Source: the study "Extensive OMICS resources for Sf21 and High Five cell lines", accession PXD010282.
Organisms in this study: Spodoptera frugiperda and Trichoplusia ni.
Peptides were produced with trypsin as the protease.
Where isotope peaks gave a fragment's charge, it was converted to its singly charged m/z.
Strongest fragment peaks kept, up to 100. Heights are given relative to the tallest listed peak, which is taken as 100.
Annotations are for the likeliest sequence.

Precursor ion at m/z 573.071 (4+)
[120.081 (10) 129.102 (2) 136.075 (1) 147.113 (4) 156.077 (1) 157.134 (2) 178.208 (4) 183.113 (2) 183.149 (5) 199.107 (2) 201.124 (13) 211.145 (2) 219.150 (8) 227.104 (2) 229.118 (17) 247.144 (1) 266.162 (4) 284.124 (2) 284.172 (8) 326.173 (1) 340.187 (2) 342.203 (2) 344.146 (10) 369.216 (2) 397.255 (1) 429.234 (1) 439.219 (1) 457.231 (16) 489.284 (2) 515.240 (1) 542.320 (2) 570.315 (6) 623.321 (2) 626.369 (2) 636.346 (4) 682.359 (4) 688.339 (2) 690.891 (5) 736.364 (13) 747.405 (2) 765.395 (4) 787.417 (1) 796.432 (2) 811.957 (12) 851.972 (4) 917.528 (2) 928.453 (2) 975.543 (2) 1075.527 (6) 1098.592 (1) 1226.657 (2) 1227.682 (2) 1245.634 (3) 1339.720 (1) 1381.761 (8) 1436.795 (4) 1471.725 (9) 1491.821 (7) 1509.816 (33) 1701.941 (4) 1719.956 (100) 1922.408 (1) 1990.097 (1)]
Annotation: 147.113 = y1 | 284.172 = y2 | 397.255 = y3 | 626.369 = y10^2 | 690.891 = y11^2 | 1509.816 = y12 | 811.957 = y13^2 | 1719.956 = y14 | 229.118 = b2 | 342.203 = b3 | 457.231 = b4 | 570.315 = b5 | 129.102 = y1-H2O | 266.162 = y2-H2O | 1491.821 = y12-H2O | 1701.941 = y14-H2O | 851.972 = y14-NH3^2 | 439.219 = b4-H2O | 201.124 = a2 | 429.234 = a4 | 542.320 = a5 | 183.149 = IP-CO internal | 211.145 = IP internal | 219.150 = VF-CO internal | 247.144 = VF internal | 326.173 = DIP internal | 340.187 = PLE internal | 344.146 = DLD internal | 120.081 = imm(F)
Plausible peptides:
1. LDLDIPLEEQRPINVFLHK, probability 0.99
Modified residues: none
Elemental formula: C105H169N27O30
Explained intensity: 74%
Bonds covered: 11 of 18
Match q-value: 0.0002
Species: Trichoplusia ni